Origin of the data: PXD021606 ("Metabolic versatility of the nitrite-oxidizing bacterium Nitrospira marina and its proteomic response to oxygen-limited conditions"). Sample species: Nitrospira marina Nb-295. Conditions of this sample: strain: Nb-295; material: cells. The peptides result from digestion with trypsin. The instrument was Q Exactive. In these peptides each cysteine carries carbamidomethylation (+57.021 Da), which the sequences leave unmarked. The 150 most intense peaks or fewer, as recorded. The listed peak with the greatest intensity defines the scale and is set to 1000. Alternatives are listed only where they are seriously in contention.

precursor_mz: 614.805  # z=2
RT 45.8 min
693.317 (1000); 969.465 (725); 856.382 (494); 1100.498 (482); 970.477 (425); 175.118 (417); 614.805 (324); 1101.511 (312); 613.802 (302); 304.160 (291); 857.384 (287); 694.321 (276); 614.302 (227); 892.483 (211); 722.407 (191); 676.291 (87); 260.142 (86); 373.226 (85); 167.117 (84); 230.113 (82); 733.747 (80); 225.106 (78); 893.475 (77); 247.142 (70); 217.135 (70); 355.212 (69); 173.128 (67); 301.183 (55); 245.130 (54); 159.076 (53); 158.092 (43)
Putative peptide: KMLYPYEER
Confidence: firm
Calculated mass: 1227.5958 Da
Backbone bonds with an ion: 6 of 8
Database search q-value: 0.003
Observed mass: 1227.595 Da
Residues the ladder does not order: P5-E7
Ions assigned: 175.118 (y1) | 304.160 (y2) | 693.317 (y5) | 856.382 (y6) | 969.465 (y7) | 1100.498 (y8) | 260.142 (b2) | 373.226 (b3) | 158.092 (y1-17) | 676.291 (y5-17) | 355.212 (b3-18) | 614.805 (prec(2+)) | 217.135 (internal ML-28) | 245.130 (internal ML) | 694.321 (y5 13C) | 857.384 (y6 13C) | 970.477 (y7 13C) | 1101.511 (y8 13C)